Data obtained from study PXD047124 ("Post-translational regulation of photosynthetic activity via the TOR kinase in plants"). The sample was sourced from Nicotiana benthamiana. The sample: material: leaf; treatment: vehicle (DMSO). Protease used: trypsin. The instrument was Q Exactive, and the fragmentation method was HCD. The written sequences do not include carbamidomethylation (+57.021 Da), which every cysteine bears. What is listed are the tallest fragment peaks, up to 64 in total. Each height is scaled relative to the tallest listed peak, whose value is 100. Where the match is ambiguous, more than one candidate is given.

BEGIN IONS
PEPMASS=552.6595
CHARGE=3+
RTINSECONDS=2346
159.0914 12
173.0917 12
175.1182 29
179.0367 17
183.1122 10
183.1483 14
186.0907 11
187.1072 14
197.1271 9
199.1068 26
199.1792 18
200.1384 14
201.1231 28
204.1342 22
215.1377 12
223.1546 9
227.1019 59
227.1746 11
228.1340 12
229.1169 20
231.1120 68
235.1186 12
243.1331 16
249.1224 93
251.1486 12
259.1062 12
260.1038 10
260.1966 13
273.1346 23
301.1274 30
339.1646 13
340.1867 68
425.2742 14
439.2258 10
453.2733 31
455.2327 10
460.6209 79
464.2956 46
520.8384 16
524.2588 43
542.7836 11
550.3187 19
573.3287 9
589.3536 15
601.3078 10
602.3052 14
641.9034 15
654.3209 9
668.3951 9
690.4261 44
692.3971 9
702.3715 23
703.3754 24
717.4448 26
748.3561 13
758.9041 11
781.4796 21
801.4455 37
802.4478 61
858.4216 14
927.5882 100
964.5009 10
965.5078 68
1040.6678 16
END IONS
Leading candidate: EFPELLPIKESLIK - confident
Mods: none | Formula: C79H130N16O22 | Monoisotopic mass: 1654.9546 Da | Precursor mass error: +1.3 ppm | Matched intensity: 36% | Neutral mass: 1654.957 Da
Annotated peaks: 260.1966 [y2 +IK], 589.3536 [y5 +ESL], 717.4448 [y6 +K], 927.5882 [y8 +PI], 464.2956 [y8 2+], 1040.6678 [y9 +L], 520.8384 [y9 2+], 641.9034 [y11 2+ +EL], 690.4261 [y12 2+ +P], 460.6209 [y12 3+], 259.1062 [b2-H2O], 249.1224 [a2], 340.1867 [int. PEL], 550.3187 [int. PELLP], 668.3951 [int. PIKESL]